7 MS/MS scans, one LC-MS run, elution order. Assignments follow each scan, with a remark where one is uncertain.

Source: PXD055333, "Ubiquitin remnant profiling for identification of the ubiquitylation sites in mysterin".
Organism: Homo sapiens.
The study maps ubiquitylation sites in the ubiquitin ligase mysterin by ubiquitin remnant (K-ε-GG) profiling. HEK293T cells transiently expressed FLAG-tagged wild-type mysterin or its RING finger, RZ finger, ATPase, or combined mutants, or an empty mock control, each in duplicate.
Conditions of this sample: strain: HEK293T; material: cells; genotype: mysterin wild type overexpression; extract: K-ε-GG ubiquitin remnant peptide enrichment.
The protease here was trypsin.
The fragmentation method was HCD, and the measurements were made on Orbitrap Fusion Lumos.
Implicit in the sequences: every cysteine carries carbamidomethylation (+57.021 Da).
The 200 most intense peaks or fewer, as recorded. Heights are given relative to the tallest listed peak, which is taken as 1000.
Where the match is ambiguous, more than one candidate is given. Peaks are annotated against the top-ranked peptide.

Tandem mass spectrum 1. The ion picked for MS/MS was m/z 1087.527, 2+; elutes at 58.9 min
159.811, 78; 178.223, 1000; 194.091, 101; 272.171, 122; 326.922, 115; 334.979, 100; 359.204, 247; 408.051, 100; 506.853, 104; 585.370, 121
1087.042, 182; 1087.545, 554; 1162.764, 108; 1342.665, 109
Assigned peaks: 272.171 y2+ | 359.204 y3+ | 585.370 y5+
Sequence: [-17.0265]-QQATDYSQEQQGK[+114.0429]LLSPR (prob. 60%)

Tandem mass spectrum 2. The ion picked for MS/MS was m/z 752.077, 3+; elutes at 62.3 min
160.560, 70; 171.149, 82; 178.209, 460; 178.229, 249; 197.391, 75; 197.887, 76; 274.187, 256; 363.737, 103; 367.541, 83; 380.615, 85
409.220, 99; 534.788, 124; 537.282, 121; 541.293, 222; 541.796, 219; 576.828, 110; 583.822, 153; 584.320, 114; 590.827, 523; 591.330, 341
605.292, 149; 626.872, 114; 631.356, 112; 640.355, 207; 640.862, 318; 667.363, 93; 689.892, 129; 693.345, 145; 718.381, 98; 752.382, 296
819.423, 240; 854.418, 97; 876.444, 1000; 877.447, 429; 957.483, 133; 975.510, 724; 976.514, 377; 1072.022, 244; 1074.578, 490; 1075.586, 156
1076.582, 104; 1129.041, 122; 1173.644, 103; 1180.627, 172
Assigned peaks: 274.187 y2+ | 605.292 y5+ | 718.381 y6+ | 819.423 y7+ | 876.444 y8+ | 975.510 y9+ | 1074.578 y10+ | 1173.644 y11+ | 667.363 b6+ | 541.293 b9++ | 1180.627 b10+ | 590.827 b10++ | 640.355 b11++ | 689.892 b12++ | 957.483 y9-H2O+ | 631.356 b11-H2O++ | 541.796 b9++ iso1 | 591.330 b10++ iso1 | 640.862 b11++ iso1 | 877.447 y8+ iso1 | 976.514 y9+ iso1 | 1075.586 y10+ iso1 | 1076.582 y10+ iso2
Sequence: LPGRENK[+114.0429]TAVVVGTITDDVR (prob. 90%)

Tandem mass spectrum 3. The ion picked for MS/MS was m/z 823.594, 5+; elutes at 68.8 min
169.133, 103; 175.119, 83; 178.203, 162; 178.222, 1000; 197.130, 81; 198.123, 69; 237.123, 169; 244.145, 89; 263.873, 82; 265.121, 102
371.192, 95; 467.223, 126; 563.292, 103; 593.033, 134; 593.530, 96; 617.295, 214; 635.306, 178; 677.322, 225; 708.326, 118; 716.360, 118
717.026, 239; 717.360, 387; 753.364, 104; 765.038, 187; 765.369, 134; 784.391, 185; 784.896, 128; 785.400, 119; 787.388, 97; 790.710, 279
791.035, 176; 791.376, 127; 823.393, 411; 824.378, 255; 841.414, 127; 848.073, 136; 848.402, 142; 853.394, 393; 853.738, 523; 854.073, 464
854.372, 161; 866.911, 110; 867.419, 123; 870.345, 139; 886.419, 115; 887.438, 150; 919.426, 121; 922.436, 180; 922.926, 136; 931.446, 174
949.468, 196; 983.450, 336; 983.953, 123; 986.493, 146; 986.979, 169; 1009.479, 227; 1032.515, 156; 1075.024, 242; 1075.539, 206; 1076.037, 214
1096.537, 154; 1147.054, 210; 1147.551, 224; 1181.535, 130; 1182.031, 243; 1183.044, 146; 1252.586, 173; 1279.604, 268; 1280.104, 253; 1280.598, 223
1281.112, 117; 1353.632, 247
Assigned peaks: 175.119 y1+ | 1032.515 y8+ | 1252.586 y10+ | 1353.632 y11+ | 677.322 y11++ | 784.391 y13++ | 1075.024 y18++ | 717.026 y18+++ | 708.326 b6+ | 949.468 b8+ | 1096.537 b9+ | 919.426 b16++ | 983.450 b17++ | 886.419 y7-NH3+ | 931.446 b8-H2O+ | 853.394 b15-H2O++ | 717.360 y18+++ iso1 | 784.896 y13++ iso1 | 785.400 y13++ iso2 | 983.953 b17++ iso1
Sequence: LEHDVNIQFPDKDDGNQPQDQITITGYEK[+114.0429]NTEAAR (prob. 90%)

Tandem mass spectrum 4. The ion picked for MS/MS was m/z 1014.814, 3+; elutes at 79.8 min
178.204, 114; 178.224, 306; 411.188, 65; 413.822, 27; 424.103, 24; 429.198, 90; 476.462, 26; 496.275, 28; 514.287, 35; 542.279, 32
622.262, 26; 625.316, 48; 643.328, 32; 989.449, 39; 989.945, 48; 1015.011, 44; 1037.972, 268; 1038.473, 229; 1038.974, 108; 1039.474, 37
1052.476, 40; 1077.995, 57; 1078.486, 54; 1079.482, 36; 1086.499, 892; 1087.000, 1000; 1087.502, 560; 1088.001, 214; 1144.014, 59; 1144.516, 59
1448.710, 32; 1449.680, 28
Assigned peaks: 1052.476 y8+ | 989.449 y16++ | 1037.972 y17++ | 1086.499 y18++ | 1144.014 y19++ | 429.198 b4+ | 542.279 b5+ | 643.328 b6+ | 1077.995 y18-NH3++ | 411.188 b4-H2O+ | 625.316 b6-H2O+ | 514.287 a5+ | 989.945 y16++ iso1 | 1038.473 y17++ iso1 | 1038.974 y17++ iso2 | 1039.474 y17++ iso3 | 1087.000 y18++ iso1 | 1087.502 y18++ iso2 | 1088.001 y18++ iso3 | 1144.516 y19++ iso1
Sequence: ELADITLDPPPNCSAGPK[+114.0429]GDNIYEWR (prob. 90%)

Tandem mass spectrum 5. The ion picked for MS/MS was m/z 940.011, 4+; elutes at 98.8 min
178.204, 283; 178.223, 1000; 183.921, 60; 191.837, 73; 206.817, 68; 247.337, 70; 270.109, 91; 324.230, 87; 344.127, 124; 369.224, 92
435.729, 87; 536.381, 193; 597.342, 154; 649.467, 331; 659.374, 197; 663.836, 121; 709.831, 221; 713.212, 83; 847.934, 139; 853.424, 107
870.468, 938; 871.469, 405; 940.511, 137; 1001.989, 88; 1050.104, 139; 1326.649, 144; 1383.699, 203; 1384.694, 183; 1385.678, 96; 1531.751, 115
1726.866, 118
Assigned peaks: 659.374 y6+ | 870.468 y8+ | 435.729 y8++ | 1326.649 y12+ | 663.836 y12++ | 1383.699 y13+ | 536.381 b5+ | 649.467 b6+ | 853.424 y8-NH3+ | 270.109 internal GPD | 324.230 internal PIL | 344.127 internal PDM | 871.469 y8+ iso1 | 1384.694 y13+ iso1
Sequence: VPILIIPK[+114.0429]SGIPLPNESSQYIGPDMLPNPSLNTK (prob. 60%)

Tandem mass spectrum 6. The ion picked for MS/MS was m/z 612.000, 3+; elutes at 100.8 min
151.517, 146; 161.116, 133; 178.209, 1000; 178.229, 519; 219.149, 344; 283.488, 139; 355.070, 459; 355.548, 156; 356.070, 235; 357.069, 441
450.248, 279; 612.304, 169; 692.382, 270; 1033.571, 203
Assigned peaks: 450.248 y4+ | 692.382 y5+ | 1033.571 y8+ | 219.149 a2+
Sequence: FVDPSAALDLLK[+114.0429]GAFR (prob. 60%)

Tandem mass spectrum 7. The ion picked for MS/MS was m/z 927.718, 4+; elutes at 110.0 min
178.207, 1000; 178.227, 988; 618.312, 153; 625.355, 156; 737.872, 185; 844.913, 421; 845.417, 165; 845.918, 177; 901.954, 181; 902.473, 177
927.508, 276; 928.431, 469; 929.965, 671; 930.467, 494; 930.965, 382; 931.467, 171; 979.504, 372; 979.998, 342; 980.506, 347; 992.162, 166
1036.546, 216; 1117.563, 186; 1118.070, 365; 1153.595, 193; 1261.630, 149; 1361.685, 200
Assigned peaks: 625.355 y4+ | 844.913 y13++ | 929.965 y15++ | 979.504 y16++ | 1117.563 y18++ | 618.312 b6+ | 845.417 y13++ iso1 | 845.918 y13++ iso2 | 930.467 y15++ iso1 | 930.965 y15++ iso2 | 931.467 y15++ iso3 | 979.998 y16++ iso1 | 980.506 y16++ iso2 | 1118.070 y18++ iso1
Sequence: FQSAAIGALQEASEAYLVGLFEDTNLCAIHAK[+114.0429]R (prob. 60%)